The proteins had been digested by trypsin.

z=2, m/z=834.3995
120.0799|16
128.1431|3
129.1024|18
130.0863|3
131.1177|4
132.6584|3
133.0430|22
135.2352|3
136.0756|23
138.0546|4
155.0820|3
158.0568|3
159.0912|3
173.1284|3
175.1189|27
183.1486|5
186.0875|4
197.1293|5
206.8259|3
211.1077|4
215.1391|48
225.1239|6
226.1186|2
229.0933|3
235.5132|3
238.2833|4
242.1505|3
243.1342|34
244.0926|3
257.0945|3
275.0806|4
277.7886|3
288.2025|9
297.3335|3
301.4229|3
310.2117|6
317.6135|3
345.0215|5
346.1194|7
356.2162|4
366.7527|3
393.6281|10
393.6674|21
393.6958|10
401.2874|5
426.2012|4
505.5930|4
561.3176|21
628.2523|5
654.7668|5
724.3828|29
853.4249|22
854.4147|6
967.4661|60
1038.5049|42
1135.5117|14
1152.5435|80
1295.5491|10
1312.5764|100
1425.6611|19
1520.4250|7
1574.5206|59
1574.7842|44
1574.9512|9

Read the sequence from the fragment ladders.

With a charge of 2+, the precursor at m/z 834.3995 amounts to 1666.784 Da as a neutral molecule.

From a start of water plus a proton (19.018), the y ions read from the C-terminal end:
y1 175.1189: +156.1011 = R
y2 288.2025: +113.0836 = L/I
y3 401.2874: +113.0849 = L/I
y4 561.3176: +160.0302 = C(+57.02)
y5 724.3828: +163.0652 = Y
y6 853.4249: +129.0421 = E
y7 967.4661: +114.0412 = N
y8 1038.5049: +71.0388 = A
y9 1152.5435: +114.0386 = N
y10 1312.5764: +160.0329 = C(+57.02)
y11 1425.6611: +113.0847 = L/I
What is left from the last y ion to MH+: 242.13 = tentatively E + L/I, or K + N, order unknown

b ladder, read from the N-terminal end, beginning with a proton (1.007):
b2 243.1342: +242.1269 = tentatively E + L/I, or K + N, order unknown
b3 356.2162: +113.0820 = L/I

From these steps alone: <242.1269>LC(+57.02)NANEYC(+57.02)LLR. Read L as L or I.

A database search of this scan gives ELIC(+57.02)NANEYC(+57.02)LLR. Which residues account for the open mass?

The gap of 242.1269 is EL, calculated 242.127.
The peptide's calculated mass is 1666.781 Da.

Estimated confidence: 0.99
Assignments:
  133.0430 Imm-C(cam)
  136.0756 Imm-Y
  175.1189 y1
  186.0875 internal NA
  215.1391 a2
  225.1239 b2-H2O
  243.1342 b2
  244.0926 internal NE
  275.0806 internal C(+57.02)N
  288.2025 y2
  346.1194 internal C(+57.02)NA
  356.2162 b3
  401.2874 y3
  561.3176 y4
  724.3828 y5
  853.4249 y6
  967.4661 y7
  1038.5049 y8
  1135.5117 y9-NH3
  1152.5435 y9
  1295.5491 y10-NH3
  1312.5764 y10
  1425.6611 y11